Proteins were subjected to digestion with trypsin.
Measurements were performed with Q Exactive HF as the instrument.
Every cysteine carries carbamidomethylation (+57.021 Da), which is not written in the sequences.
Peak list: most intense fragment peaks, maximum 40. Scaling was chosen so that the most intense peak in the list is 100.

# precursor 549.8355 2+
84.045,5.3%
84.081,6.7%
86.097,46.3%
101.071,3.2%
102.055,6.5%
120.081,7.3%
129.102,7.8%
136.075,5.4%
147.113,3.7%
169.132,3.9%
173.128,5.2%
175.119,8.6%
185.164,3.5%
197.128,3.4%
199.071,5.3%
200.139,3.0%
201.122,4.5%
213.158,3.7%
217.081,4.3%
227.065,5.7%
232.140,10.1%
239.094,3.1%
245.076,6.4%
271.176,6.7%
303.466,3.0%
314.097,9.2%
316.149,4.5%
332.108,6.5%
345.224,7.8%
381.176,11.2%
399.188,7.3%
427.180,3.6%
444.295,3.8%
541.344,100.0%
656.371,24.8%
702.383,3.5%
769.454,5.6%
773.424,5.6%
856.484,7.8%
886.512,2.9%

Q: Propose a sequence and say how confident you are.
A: VLIAGGSGVIGR
Confidence: 99%

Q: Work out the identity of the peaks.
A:
immonium L/I	86.097
y1	175.119
a2	185.164
b2	213.158
y2	232.140
y3	345.224
y4	444.295
y8	702.383
y9	773.424
y10	886.512

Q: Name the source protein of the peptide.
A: Nucleoside-diphosphate-sugar epimerase (BATR1942_12880, A0ABN3ZER5), residues 4 to 15.

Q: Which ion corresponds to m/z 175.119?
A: Ion y1 is the peak at m/z 175.119: the last residue (R), charge 1+.